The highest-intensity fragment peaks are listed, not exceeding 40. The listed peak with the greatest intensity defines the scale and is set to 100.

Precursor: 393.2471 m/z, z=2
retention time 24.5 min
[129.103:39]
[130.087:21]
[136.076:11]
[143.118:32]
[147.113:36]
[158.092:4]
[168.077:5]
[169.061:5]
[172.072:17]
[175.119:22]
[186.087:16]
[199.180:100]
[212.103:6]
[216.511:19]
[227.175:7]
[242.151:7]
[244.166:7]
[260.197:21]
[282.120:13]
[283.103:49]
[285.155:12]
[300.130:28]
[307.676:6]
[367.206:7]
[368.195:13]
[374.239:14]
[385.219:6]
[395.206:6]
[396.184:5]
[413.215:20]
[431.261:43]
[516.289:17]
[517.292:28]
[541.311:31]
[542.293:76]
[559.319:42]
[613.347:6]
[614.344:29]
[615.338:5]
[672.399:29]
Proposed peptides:
  LLQGNLK (high)
PTMs: none | Elemental formula: C35H64N10O10 | Theoretical neutral mass: 784.4807 Da | Precursor mass error: -1.3 ppm | Explained intensity: 62% | Species: Mus musculus
Peaks accounted for: 147.113 is y1, 260.197 is y2, 374.239 is y3, 431.261 is y4, 559.319 is y5, 672.399 is y6, 227.175 is b2, 129.103 is y1-H2O, 130.087 is y1-NH3, 542.293 is y5-NH3, 199.180 is a2, 158.092 is internal QG-CO, 172.072 is internal GN, 186.087 is internal QG, 242.151 is internal LQ, 285.155 is internal GNL, 300.130 is internal QGN, 413.215 is internal LQGN

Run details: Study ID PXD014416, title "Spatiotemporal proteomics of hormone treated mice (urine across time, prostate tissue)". The specimen is from Mus musculus. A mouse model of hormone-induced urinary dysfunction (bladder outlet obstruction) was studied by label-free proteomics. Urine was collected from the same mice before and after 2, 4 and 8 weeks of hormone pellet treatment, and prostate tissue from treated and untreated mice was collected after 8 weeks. The digestion used trypsin. Spectra from Q Exactive, fragmentation method HCD.